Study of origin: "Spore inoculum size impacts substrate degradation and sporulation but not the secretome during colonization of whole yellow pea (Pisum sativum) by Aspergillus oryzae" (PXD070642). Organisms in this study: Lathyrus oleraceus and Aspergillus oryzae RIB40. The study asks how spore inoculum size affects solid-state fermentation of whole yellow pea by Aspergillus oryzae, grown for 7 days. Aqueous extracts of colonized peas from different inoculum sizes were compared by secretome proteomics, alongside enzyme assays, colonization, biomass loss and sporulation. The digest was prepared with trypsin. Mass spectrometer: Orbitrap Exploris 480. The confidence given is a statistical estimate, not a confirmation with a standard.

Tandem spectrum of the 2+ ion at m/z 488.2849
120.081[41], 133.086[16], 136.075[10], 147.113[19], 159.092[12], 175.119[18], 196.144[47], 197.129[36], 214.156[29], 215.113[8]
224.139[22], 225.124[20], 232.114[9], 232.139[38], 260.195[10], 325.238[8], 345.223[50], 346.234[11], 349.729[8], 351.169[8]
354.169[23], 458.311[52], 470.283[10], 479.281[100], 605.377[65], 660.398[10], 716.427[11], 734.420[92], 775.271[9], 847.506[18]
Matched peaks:
- 175.119: y1
- 232.139: y2
- 345.223: y3
- 458.311: y4
- 605.377: y5
- 734.420: y6
- 847.506: y7
- 215.113: y2-17
- 224.139: b2-18
- 225.124: b2-17
- 354.169: b3-17
- 214.156: a2
- 479.281: parent-18^2
- 120.081: immonium F
ID: QLEFLLGR, 0.99
Mods: none
Elemental formula: C45H74N12O12
Mass error: +0.3 ppm
Matched intensity: 71%
Bond coverage: 7 of 7
Organism: Aspergillus oryzae
Observed mass: 974.555 Da
Order not shown by the fragments: none